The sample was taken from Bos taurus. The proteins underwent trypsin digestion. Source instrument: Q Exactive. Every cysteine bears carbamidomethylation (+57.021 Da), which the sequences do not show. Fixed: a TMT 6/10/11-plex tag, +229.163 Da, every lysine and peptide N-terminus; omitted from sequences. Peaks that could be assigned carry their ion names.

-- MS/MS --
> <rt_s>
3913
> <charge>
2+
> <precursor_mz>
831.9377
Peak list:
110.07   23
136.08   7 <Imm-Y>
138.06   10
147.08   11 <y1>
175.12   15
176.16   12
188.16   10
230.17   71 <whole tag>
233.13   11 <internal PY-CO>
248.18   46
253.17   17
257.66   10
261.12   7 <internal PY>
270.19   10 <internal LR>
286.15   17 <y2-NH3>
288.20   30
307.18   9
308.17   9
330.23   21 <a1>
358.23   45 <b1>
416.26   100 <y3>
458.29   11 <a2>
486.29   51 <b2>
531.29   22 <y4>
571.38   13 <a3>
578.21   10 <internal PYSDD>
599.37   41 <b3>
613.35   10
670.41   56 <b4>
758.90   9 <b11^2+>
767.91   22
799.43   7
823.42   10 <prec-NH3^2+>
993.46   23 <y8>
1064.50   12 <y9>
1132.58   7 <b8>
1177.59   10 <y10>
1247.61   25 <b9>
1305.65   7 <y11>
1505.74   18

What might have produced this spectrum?
QQLAPYSDDLRQ
Posterior probability: 0.99